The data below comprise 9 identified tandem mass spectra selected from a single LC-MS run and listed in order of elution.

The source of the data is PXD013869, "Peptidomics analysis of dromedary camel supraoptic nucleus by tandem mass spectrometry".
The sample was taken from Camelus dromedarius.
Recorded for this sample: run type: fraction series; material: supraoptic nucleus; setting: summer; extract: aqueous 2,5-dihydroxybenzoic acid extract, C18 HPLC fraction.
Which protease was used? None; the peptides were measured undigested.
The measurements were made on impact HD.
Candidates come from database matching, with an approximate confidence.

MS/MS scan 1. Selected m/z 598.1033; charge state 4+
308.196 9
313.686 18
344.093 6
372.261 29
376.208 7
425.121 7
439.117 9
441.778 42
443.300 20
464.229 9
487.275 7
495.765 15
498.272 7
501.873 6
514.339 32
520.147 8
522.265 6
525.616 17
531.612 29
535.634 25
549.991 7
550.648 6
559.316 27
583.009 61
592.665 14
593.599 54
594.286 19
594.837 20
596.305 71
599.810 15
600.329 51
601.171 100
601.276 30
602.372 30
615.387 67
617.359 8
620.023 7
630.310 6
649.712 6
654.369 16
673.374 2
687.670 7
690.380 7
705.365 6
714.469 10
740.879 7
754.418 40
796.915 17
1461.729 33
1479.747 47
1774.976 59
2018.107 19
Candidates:
1. GPERTIPITREEKPAVTAAPKK (confidence 0.90)
Peak identities: {"308.196": "y_6^2+", "372.261": "y_3", "376.208": "b_7^2+", "441.778": "y_9^2+", "443.300": "y_4", "514.339": "y_5", "535.634": "b_14^3+", "559.316": "b_15^3+", "593.599": "prec-H2O^4+", "615.387": "y_6", "649.712": "b_18^3+", "654.369": "b_6", "673.374": "b_19^3+", "690.380": "b_12^2+", "714.469": "y_7", "754.418": "b_13^2+", "1774.976": "b_16", "2018.107": "b_19"}

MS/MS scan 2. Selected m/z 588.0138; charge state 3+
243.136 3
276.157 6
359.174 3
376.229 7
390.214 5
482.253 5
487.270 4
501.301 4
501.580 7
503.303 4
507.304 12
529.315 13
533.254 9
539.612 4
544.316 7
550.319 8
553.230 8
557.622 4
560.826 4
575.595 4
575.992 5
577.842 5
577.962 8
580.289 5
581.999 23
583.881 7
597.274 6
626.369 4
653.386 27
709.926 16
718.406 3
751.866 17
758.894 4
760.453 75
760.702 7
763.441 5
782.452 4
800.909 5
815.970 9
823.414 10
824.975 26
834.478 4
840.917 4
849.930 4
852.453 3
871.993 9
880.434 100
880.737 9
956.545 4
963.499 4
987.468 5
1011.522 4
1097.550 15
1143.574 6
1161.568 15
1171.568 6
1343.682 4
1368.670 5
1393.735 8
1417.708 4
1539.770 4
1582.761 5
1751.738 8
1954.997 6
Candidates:
1. LETLGKTGKAVSYLGPK (confidence 0.90)
Peak identities: {"243.136": "b_2", "501.301": "y_10-H2O^2+", "507.304": "y_15^3+", "550.319": "y_16^3+", "560.826": "y_11^2+", "653.386": "y_13^2+", "709.926": "y_14^2+", "760.453": "y_15^2+", "763.441": "y_7", "782.452": "b_8-H2O", "815.970": "y_16-H2O^2+", "824.975": "y_16^2+", "834.478": "y_8"}

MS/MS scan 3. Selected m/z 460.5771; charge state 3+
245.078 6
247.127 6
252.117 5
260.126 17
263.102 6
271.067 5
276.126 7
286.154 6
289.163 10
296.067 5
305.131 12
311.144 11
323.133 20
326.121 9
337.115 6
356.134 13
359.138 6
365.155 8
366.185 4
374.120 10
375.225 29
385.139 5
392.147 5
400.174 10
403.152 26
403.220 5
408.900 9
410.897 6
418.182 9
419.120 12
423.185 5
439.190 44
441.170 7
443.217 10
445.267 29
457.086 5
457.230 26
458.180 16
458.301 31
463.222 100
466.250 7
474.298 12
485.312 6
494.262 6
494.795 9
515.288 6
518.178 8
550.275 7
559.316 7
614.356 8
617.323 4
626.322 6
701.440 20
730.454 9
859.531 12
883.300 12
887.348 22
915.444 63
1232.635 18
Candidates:
1. FDEEGSKIVKDL (confidence 0.90)
Peak identities: {"247.127": "y_2", "263.102": "b_2", "374.120": "b_3-H2O", "375.225": "y_3", "392.147": "b_3", "474.298": "y_4", "494.262": "b_9-H2O^2+", "494.795": "y_9^2+", "559.316": "y_10^2+", "859.531": "y_8", "1232.635": "y_11"}

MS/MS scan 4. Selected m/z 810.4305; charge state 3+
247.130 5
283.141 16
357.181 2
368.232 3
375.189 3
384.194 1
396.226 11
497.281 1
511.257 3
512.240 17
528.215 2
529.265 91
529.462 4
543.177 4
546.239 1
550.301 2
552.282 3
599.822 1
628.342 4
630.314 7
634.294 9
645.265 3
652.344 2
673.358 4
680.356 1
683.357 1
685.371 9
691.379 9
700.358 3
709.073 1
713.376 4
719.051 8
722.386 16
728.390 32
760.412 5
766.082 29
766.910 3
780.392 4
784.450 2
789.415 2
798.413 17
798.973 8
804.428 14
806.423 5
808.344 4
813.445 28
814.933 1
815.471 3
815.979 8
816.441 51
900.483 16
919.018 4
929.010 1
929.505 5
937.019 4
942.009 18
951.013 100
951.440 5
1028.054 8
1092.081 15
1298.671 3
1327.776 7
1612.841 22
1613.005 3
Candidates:
1. (+42.01)-M(+15.99)DPKDRKKIQFSVPATPGQLD (confidence 0.85)
Peak identities: {"247.130": "y_2", "283.141": "internal PGQ", "357.181": "y_3-H2O", "375.189": "y_3", "384.194": "internal TPGQ", "396.226": "internal PGQL", "497.281": "internal PKDR", "511.257": "y_5-H2O", "512.240": "y_5-NH3", "529.265": "y_5", "552.282": "internal PATPGQ", "630.314": "y_6", "645.265": "b_5", "683.357": "y_7-H2O", "709.073": "y_19^3+", "766.910": "b_12^2+", "780.392": "y_8-H2O", "798.413": "y_8", "804.428": "prec-H2O^3+", "816.441": "b_13^2+", "900.483": "b_15^2+", "942.009": "b_16-H2O^2+", "951.013": "b_16^2+", "1028.054": "b_18^2+", "1092.081": "b_19^2+", "1298.671": "b_10"}

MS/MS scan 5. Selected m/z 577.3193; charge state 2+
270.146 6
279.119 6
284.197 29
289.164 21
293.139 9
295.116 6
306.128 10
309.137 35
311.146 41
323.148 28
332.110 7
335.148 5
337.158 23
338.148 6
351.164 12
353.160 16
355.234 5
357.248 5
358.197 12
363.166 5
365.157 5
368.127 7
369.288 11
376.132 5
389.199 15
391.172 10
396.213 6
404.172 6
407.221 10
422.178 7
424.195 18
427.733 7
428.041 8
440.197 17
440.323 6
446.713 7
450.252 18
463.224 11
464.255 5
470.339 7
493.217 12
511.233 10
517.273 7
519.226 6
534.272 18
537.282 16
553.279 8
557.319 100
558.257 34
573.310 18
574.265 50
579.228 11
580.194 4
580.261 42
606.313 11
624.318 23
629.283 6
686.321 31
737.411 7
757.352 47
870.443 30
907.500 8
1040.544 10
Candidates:
1. LGLLAGAHSSLD (confidence 0.99)
Peak identities: {"284.197": "b_3", "558.257": "y_5", "629.283": "y_6", "686.321": "y_7", "757.352": "y_8", "870.443": "y_9", "907.500": "b_10", "1040.544": "y_11"}

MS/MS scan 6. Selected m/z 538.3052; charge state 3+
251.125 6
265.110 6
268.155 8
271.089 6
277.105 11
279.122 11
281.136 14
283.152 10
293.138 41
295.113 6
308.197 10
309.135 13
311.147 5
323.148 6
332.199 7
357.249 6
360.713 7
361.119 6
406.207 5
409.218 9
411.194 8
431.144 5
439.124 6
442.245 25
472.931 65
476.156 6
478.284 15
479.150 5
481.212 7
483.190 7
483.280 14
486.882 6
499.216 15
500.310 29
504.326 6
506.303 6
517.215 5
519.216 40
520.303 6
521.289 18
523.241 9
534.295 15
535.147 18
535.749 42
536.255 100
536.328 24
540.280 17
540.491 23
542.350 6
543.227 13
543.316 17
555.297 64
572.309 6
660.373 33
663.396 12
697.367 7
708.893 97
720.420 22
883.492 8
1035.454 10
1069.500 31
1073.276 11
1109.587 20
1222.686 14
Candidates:
1. PVPPLPEYGGKVRFG (confidence 0.99)
Peak identities: {"308.197": "internal PPL", "332.199": "y_6^2+", "360.713": "y_7^2+", "406.207": "internal YGGK", "442.245": "y_8^2+", "472.931": "y_13^3+", "478.284": "y_4", "504.326": "b_5", "534.295": "internal PPLPE", "555.297": "y_10^2+", "660.373": "y_12^2+", "663.396": "y_6", "697.367": "internal PPLPEY", "708.893": "y_13^2+", "720.420": "y_7", "883.492": "y_8", "1109.587": "y_10", "1222.686": "y_11"}

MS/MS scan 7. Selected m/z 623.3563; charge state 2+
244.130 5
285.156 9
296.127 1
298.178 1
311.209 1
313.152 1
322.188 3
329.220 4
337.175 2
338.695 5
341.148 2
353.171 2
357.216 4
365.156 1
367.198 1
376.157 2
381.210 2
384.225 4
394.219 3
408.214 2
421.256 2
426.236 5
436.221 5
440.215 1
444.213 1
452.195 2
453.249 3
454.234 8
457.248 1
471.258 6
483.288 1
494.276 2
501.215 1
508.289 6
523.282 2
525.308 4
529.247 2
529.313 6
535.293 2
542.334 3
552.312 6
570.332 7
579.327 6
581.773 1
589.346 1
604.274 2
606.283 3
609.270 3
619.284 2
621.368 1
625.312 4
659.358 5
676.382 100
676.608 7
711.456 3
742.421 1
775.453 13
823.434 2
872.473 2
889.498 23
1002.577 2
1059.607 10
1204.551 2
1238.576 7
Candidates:
1. SVGLNVPASVRF (confidence 0.99)
Peak identities: {"244.130": "b_3", "285.156": "internal GLN", "322.188": "y_2", "329.220": "a_4", "338.695": "y_6^2+", "357.216": "b_4", "384.225": "internal VGLN", "421.256": "y_3", "453.249": "b_5-H2O", "454.234": "b_5-NH3", "471.258": "b_5", "508.289": "y_4", "542.334": "a_6", "552.312": "b_6-H2O", "570.332": "b_6", "579.327": "y_5", "659.358": "y_6-NH3", "676.382": "y_6", "775.453": "y_7", "872.473": "y_8-NH3", "889.498": "y_8", "1002.577": "y_9", "1059.607": "y_10"}

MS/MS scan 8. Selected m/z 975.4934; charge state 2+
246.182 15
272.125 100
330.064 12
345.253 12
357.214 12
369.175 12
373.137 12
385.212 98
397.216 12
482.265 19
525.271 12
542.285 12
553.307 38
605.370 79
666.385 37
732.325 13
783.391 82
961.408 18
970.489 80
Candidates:
1. AAELPALDM(+15.99)GGTSDPYVKV (confidence 0.90)
Peak identities: {"246.182": "y_2", "272.125": "b_3", "345.253": "y_3", "357.214": "a_4", "385.212": "b_4", "397.216": "internal PALD", "482.265": "b_5", "553.307": "b_6", "605.370": "y_5", "666.385": "b_7", "783.391": "y_15^2+"}

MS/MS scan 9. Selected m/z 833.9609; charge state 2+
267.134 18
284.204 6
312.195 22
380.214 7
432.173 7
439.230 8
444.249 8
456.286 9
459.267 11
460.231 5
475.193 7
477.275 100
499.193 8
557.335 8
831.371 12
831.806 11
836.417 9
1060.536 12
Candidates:
1. ITALGTSSSSATLPITF (confidence 0.90)
Peak identities: {"267.134": "y_2", "312.195": "internal TLP", "456.286": "b_5", "459.267": "y_4-H2O", "477.275": "y_4", "557.335": "b_6"}